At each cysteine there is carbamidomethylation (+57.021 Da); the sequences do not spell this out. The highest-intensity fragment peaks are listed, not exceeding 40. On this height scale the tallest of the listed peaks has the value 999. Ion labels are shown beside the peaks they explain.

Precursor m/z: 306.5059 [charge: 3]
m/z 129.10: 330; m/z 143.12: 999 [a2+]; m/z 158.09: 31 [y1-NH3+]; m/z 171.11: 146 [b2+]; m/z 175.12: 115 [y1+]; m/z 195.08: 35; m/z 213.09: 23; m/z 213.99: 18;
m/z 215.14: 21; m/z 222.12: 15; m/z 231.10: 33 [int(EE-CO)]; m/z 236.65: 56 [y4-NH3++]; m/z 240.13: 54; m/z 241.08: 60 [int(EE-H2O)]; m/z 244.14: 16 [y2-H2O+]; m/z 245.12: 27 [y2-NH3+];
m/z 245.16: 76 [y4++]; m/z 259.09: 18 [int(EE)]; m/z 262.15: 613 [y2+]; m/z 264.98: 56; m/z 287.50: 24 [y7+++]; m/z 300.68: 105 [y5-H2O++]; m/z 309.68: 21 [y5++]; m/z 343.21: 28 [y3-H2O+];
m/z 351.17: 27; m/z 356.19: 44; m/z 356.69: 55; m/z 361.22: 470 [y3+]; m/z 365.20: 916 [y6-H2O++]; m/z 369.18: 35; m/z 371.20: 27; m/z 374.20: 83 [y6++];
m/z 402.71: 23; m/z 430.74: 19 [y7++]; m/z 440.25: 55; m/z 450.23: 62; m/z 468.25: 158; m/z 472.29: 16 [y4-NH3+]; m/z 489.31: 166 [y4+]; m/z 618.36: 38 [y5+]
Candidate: GLEEKVSR 99%
Species: Homo sapiens; Neutral mass: 916.496 Da

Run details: Sample: Homo sapiens. The protease used was trypsin. Fragmentation used: HCD.